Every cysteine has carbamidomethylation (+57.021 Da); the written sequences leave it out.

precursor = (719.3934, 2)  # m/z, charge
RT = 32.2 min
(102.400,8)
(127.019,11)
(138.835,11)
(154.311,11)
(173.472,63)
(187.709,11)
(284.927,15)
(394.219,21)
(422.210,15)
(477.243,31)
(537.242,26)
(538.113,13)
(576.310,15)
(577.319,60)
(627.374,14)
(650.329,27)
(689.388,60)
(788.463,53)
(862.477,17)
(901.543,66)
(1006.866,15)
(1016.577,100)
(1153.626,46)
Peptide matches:
1) ANVHDIVLVGGSTR (confidence 99%)
Modifications: none; Theoretical neutral mass: 1436.7736 Da; Precursor error: -0.9 ppm; Intensity explained: 76%; Bond coverage: 7 of 13; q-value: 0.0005
Ions assigned:
m/z 394.219: a4
m/z 422.210: b4
m/z 477.243: y5
m/z 537.242: b5
m/z 576.310: y6
m/z 577.319: y11^2+
m/z 650.329: b6
m/z 689.388: y7
m/z 788.463: y8
m/z 862.477: b8
m/z 901.543: y9
m/z 1016.577: y10
m/z 1153.626: y11

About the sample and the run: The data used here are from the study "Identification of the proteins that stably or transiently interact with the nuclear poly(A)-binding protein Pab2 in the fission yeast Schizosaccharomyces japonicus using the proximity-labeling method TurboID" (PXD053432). Sampled organism(s): Schizosaccharomyces japonicus. Sample conditions: material: vegetative cells; genotype: parental strain (untagged); treatment: no bait (parental control); extract: streptavidin enrichment of biotinylated proteins. Enzyme: trypsin. Peptides were fragmented with HCD and the spectra were recorded on Orbitrap Fusion.